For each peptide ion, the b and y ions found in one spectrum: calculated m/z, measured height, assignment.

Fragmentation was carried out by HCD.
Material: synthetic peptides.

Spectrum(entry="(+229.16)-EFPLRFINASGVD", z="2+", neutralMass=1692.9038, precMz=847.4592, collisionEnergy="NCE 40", mz=[233.11,359.21,506.28,603.33,623.86,659.38,702.90,716.42,731.41,1019.59,1132.67,1188.64,1246.71,1335.71], height=[0.18,0.97,1.00,0.17,0.25,0.14,0.13,0.34,0.37,0.10,0.11,0.21,0.09,0.27], annotation=["y2","b1","b2","b3","b8^2","b9^2","b10^2","b4","b11^2","b6","b7","y11","b8","y12"])

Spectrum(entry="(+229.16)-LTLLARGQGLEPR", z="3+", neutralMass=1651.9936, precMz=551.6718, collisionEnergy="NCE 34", mz=[175.12,272.17,343.25,444.30,449.31,541.85,557.39,570.36,571.32,605.36,626.90,655.88,670.47,691.42,739.95,741.51,756.40], height=[0.08,0.94,0.04,0.02,0.06,0.01,0.07,0.05,0.04,0.01,0.10,0.05,0.05,1.00,0.02,0.02,0.05], annotation=["y1","y2","b1","b2","b6^2","b8^2","b3","b9^2","y5","y11^2","b10^2","y12^2","b4","b11^2","b12^2","b5","y7"])

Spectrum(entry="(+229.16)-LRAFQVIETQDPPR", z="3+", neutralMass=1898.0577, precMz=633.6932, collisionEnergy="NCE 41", mz=[175.12,250.18,272.17,343.25,359.23,369.22,423.26,472.80,499.36,529.34,593.86,644.38,708.41,713.36,717.46,765.93,842.40,845.52,944.59,955.48,1057.67,1186.71], height=[0.46,0.03,0.08,0.03,0.03,1.00,0.27,0.17,0.01,0.11,0.16,0.04,0.02,0.02,0.04,0.06,0.02,0.11,0.09,0.02,0.03,0.03], annotation=["y1","b2^2","y2","b1","b4^2","y3","b5^2","b6^2","b2","b7^2","b8^2","b9^2","b10^2","y6","b4","b11^2","y7","b5","b6","y8","b7","b8"])

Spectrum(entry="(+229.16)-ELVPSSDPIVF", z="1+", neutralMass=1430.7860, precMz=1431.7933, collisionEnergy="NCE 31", mz=[265.15,359.21,472.30,475.29,571.37,755.45,842.48,861.44,957.51,1054.56,1167.65,1266.71], height=[0.02,0.20,0.61,0.05,1.00,0.05,0.04,0.06,0.45,0.02,0.04,0.03], annotation=["y2","b1","b2","y4","b3","b5","b6","y8","b7","b8","b9","b10"])

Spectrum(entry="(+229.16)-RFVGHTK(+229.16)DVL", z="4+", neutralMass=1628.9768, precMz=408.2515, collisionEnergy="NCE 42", mz=[132.10,193.64,231.17,267.17,276.17,309.85,316.71,345.22,386.27,413.75,428.94,464.27,467.28,622.86,632.41,689.43,826.49,927.54], height=[0.22,0.28,0.26,0.98,0.36,0.10,0.10,1.00,0.29,0.93,0.13,0.10,0.43,0.07,0.06,0.28,0.03,0.02], annotation=["y1","b1^2","y2","b2^2","b5^3","b6^3","b3^2","b4^2","b1","b5^2","b7^3","b6^2","b8^3","y9^2","b3","b4","b5","b6"])

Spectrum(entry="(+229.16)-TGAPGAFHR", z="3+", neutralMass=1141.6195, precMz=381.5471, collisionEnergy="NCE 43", mz=[156.59,175.12,312.18,331.22,388.24,459.28,530.28,556.33,587.30,613.35], height=[0.04,0.57,0.18,0.31,1.00,0.68,0.08,0.03,0.35,0.12], annotation=["y2^2","y1","y2","b1","b2","b3","y4","b4","y5","b5"])

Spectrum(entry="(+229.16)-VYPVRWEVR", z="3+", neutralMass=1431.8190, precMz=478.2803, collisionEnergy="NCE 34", mz=[175.12,274.19,329.24,373.21,403.23,422.77,471.27,492.30,515.81,552.80,580.33,589.31,629.86,688.42], height=[0.32,0.70,0.16,0.01,0.07,0.21,0.06,0.60,0.06,0.11,1.00,0.23,0.17,0.05], annotation=["y1","y2","b1","y5^2","y3","b5^2","y7^2","b2","b6^2","y8^2","b7^2","y4","b8^2","b4"])

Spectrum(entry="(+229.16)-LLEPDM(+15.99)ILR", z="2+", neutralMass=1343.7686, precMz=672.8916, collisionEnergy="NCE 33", mz=[175.12,288.20,343.25,401.29,456.34,548.32,585.38,760.40,797.46,889.44,944.50,1002.53,1057.58,1170.66], height=[0.93,0.08,0.89,0.08,0.39,0.52,1.00,0.18,0.59,0.05,0.09,0.10,0.05,0.05], annotation=["y1","y2","b1","y3","b2","y4","b3","y6","b5","y7","b6","y8","b7","b8"])

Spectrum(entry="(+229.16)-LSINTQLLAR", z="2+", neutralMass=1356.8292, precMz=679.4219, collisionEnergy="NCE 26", mz=[175.12,246.16,343.25,359.24,430.29,472.32,543.37,600.38,657.41,701.43,758.46,815.47,886.52,928.56,999.60,1015.59,1112.69,1183.72], height=[0.64,0.08,0.73,0.05,0.23,0.06,0.16,0.07,0.59,0.12,0.12,0.24,0.35,0.23,0.40,1.00,0.27,0.38], annotation=["y1","y2","b1","y3","b2","y4","b3","y5","b4","y6","b5","y7","b6","y8","b7","y9","b8","b9"])

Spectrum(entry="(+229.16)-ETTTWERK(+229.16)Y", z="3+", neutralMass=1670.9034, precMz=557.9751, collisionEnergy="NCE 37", mz=[182.08,348.22,359.21,412.75,460.26,505.78,539.34,556.31,561.31,567.29,606.83,657.36,662.36,695.44,848.44,977.48,1010.56,1133.58,1313.71], height=[0.06,0.36,0.22,0.04,0.18,0.11,0.59,0.07,0.47,0.23,0.08,0.55,1.00,0.05,0.31,0.21,0.04,0.06,0.05], annotation=["y1","y3^2","b1","y4^2","b2","y5^2","y2","y6^2","b3","b7^2","y7^2","y8^2","b4","y3","b5","b6","y5","b7","y8"])

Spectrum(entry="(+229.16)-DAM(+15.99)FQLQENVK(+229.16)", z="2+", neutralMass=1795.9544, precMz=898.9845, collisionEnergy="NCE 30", mz=[345.20,376.28,416.23,475.34,563.27,589.39,710.34,718.43,838.40,846.49,951.48,959.57,1079.54,1087.63,1208.58,1234.70,1322.62,1381.73,1421.69,1452.77], height=[0.75,1.00,0.39,0.29,0.17,0.43,0.17,0.35,0.22,0.49,0.18,0.36,0.09,0.19,0.06,0.17,0.09,0.04,0.11,0.05], annotation=["b1","y1","b2","y2","b3","y3","b4","y4","b5","y5","b6","y6","b7","y7","b8","y8","b9","y9","b10","y10"])

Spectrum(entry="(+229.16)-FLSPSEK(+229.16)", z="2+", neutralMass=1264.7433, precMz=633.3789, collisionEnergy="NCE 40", mz=[345.21,376.28,377.24,490.32,505.32,577.35,592.35,689.40,761.44,776.44,889.52,890.48], height=[0.03,0.64,0.93,0.55,0.16,0.52,0.14,1.00,0.06,0.52,0.26,0.16], annotation=["y4^2","y1","b1","b2","y2","b3","y3","y4","b5","y5","y6","b6"])

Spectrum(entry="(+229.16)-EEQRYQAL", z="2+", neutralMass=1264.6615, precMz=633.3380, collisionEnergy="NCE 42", mz=[132.10,203.14,359.21,386.71,454.24,468.24,488.26,532.27,567.79,616.31,650.36,778.42,907.46,935.48], height=[0.35,0.20,0.59,0.45,0.16,0.12,1.00,0.28,0.07,0.64,0.13,0.46,0.28,0.10], annotation=["y1","y2","b1","b4^2","y7^2","b5^2","b2","b6^2","b7^2","b3","y5","y6","y7","b5"])

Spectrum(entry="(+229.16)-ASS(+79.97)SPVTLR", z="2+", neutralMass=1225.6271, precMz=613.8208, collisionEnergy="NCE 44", mz=[175.12,288.20,301.21,388.24,389.25,585.37,642.27,672.40], height=[1.00,0.12,0.27,0.11,0.08,0.13,0.03,0.10], annotation=["y1","y2","b1","b2","y3","y5","b4","y6"])